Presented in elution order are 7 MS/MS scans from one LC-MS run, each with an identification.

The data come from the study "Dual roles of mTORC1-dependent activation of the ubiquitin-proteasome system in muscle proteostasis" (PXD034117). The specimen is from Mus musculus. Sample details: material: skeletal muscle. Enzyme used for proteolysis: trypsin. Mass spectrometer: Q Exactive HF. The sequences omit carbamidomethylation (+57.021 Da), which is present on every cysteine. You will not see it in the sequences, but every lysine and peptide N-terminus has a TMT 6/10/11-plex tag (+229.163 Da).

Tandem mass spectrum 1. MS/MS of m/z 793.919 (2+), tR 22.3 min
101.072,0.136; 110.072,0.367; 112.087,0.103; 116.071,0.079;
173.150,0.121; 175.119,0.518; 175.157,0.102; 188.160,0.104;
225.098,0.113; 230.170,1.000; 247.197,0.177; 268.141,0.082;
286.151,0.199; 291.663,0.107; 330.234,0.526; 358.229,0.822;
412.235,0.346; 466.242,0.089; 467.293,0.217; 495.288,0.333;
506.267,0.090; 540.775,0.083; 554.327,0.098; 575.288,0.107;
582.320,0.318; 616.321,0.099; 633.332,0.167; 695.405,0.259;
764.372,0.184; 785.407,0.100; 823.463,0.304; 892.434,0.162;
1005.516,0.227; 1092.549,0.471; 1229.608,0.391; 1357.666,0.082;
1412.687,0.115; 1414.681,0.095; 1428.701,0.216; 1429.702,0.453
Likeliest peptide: QHSLQMGSSVQR, very high
Share of listed intensity explained: 76%; Organism: Mus musculus; Stretches of unproven order: S8-Q11
Explained peaks:
- whole tag, 230.170
- b1, 358.229
- a1, 330.234
- y1, 175.119
- y10, 1092.549
- y11, 1229.608
- H immonium, 110.072
- b2, 495.288
- b3, 582.320
- b5, 823.463
- b4, 695.405
- y9, 1005.516
- a2, 467.293
- y2-NH3, 286.151
- y7, 764.372
- y6, 633.332
- y8, 892.434
- Q immonium, 101.072
- int HS, 225.098
- R-NH3 immonium, 112.087
- prec-NH3 2+, 785.407
- a3, 554.327
- b7 2+, 506.267
- int HSLQ, 466.242
- b8-H2O 2+, 540.775

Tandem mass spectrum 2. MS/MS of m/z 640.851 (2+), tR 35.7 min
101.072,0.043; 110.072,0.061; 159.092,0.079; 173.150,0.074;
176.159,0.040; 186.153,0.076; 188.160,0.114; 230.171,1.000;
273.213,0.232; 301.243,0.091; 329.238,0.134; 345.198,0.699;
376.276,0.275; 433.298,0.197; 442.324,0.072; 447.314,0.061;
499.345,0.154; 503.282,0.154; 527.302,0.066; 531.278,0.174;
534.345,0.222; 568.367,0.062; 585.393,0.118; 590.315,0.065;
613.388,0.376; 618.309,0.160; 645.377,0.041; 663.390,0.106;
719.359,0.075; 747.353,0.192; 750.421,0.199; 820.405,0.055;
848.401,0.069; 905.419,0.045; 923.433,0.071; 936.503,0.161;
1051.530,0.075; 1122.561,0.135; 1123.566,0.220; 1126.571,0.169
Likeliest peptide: DWSETGK, very high
Share of listed intensity explained: 62%; Organism: Mus musculus; Stretches of unproven order: none
Explained peaks:
- whole tag, 230.171
- b1, 345.198
- y1, 376.276
- y3, 534.345
- y5, 750.421
- y2, 433.298
- b4, 747.353
- b2, 531.278
- y6, 936.503
- b3, 618.309
- a2, 503.282
- y4, 663.390
- W immonium, 159.092
- a4, 719.359
- b5, 848.401
- a3, 590.315
- a5, 820.405
- b6, 905.419
- y4-H2O, 645.377

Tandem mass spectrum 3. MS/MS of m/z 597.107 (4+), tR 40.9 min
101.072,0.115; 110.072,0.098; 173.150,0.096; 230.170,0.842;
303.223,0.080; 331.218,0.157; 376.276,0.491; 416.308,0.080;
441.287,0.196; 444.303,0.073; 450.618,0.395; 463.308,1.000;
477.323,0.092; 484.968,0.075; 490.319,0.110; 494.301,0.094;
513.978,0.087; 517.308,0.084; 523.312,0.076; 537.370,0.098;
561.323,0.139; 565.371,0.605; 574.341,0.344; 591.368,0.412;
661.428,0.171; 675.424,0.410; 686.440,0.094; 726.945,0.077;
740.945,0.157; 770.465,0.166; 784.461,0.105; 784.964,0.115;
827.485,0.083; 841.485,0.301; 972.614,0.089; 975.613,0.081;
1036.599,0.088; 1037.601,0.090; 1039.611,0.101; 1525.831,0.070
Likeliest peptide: KKEFEMSNLQSK, very high
Share of listed intensity explained: 65%; Stretches of unproven order: K1-E3, F4-E5
Explained peaks:
- y2, 463.308
- whole tag, 230.170
- y1, 376.276
- y3, 591.368
- b5 2+, 675.424
- b5 3+, 450.618
- y3-NH3, 574.341
- b8 2+, 841.485
- b6 2+, 740.945
- b8 3+, 561.323
- b7 2+ 13C, 784.964
- Q immonium, 101.072
- b7 2+, 784.461
- b3 2+, 537.370
- y4-H2O, 686.440
- b6 3+, 494.301
- b7 3+, 523.312

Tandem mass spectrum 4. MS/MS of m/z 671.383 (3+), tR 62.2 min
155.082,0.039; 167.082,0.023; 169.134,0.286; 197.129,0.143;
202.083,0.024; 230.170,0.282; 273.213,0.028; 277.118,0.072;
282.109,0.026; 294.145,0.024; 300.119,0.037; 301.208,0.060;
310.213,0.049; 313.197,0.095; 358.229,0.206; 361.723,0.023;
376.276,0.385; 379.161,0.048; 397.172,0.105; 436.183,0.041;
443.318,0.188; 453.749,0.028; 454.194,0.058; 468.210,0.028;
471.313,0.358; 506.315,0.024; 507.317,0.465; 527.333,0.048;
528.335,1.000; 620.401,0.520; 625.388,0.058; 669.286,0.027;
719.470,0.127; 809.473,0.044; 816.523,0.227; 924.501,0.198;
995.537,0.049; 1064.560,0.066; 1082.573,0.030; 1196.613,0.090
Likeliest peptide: AGIGPPSDASNPVLMK, very high
Share of listed intensity explained: 91%; Organism: Mus musculus; Stretches of unproven order: P6-S7
Explained peaks:
- b4, 528.335
- y3, 620.401
- y2, 507.317
- y1, 376.276
- b3, 471.313
- int PV-CO, 169.134
- whole tag, 230.170
- y5, 816.523
- b2, 358.229
- b8, 924.501
- a3, 443.318
- int PV, 197.129
- y4, 719.470
- int PPSD, 397.172
- b11, 1196.613
- b10-H2O, 1064.560
- b1, 301.208
- b5, 625.388
- b9, 995.537
- int PVL, 310.213
- b7, 809.473
- int GP, 155.082
- int PSD, 300.119
- b10, 1082.573
- int PPSDA, 468.210
- a1, 273.213
- int PSD-H2O, 282.109
- int SN, 202.083

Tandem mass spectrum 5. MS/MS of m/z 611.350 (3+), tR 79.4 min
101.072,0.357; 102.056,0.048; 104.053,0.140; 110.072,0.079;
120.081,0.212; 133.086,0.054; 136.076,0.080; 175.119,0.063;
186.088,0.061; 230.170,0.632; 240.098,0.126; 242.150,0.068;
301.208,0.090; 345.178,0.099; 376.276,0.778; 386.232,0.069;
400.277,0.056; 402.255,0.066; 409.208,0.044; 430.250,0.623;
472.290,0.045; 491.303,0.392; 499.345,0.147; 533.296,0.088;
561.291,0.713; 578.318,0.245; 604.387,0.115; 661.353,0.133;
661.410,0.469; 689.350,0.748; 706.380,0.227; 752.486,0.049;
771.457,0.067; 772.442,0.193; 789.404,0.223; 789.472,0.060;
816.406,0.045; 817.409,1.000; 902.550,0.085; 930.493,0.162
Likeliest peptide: AEMQQILQGLDK, very high
Share of listed intensity explained: 80%; Organism: Mus musculus; Stretches of unproven order: none
Explained peaks:
- b5, 817.409
- y1, 376.276
- b4, 689.350
- b3, 561.291
- whole tag, 230.170
- b2, 430.250
- y4, 661.410
- y2, 491.303
- Q immonium, 101.072
- y5-NH3, 772.442
- b6, 930.493
- M immonium, 104.053
- a4, 661.353
- y3, 604.387
- b1, 301.208
- a3, 533.296
- y6, 902.550
- y5-H2O 2+, 386.232
- int QI, 242.150
- y5-H2O, 771.457
- a2, 402.255
- int QG, 186.088
- y5, 789.472
- E immonium, 102.056

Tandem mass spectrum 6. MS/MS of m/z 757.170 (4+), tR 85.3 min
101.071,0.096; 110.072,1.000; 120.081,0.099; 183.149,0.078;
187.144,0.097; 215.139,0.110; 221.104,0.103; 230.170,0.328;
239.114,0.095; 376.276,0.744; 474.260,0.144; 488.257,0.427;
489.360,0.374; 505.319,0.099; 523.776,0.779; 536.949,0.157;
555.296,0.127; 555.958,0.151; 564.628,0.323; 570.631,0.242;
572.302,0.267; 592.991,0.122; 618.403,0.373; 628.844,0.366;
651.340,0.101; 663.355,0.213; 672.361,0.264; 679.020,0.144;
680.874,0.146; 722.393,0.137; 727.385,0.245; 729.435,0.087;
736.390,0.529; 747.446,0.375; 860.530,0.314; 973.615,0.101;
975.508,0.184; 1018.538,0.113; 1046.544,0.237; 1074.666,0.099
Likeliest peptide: RSQSASEAPLSQHTLETLLEEIK, very high
Share of listed intensity explained: 83%; Organism: Mus musculus; Stretches of unproven order: R1-E7, L15-E16
Explained peaks:
- H immonium, 110.072
- b8 2+, 523.776
- y1, 376.276
- b12 2+, 736.390
- b7 2+, 488.257
- y4, 747.446
- y2, 489.360
- y3, 618.403
- b10 2+, 628.844
- whole tag, 230.170
- y5, 860.530
- b9 2+, 572.302
- b11 2+, 672.361
- b12-H2O 2+, 727.385
- b14 3+, 570.631
- b8, 1046.544
- b11-H2O 2+, 663.355
- b7, 975.508
- b13 3+, 536.949
- int TL, 215.139
- int HT-H2O, 221.104
- y6, 973.615
- b16 3+, 651.340
- y7, 1074.666
- int TL-CO, 187.144
- Q immonium, 101.071
- int HT, 239.114
- y4-H2O, 729.435

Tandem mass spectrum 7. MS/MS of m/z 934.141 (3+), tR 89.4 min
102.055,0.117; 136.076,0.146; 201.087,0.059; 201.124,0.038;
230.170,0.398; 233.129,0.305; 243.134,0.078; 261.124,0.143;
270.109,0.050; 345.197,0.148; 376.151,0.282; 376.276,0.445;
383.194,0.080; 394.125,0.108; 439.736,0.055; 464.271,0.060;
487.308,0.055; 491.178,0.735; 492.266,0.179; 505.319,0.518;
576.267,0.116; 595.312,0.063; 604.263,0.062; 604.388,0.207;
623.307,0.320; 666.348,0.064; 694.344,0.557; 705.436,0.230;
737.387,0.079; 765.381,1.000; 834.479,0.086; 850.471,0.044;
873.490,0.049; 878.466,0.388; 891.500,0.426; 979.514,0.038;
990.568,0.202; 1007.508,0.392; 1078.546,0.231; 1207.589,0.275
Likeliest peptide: DFMAALEAEPYDDIVGETVEK, very high
Share of listed intensity explained: 97%; Organism: Mus musculus; Stretches of unproven order: P10-I14
Explained peaks:
- b5, 765.381
- int PYDD, 491.178
- b4, 694.344
- y2, 505.319
- y1, 376.276
- y6, 891.500
- whole tag, 230.170
- b7, 1007.508
- b6, 878.466
- b3, 623.307
- int PY-CO, 233.129
- int PYD, 376.151
- b9, 1207.589
- b8, 1078.546
- y4, 705.436
- y3, 604.388
- y7, 990.568
- b2, 492.266
- b1, 345.197
- Y immonium, 136.076
- int PY, 261.124
- E immonium, 102.055
- int YDD, 394.125
- y5, 834.479
- a5, 737.387
- int LE, 243.134
- a4, 666.348
- a3, 595.312
- int PYDDI, 604.263
- a2, 464.271
- int EA, 201.087
- y2-H2O, 487.308
- y6-H2O, 873.490
- a6, 850.471
- int TV, 201.124
- a7, 979.514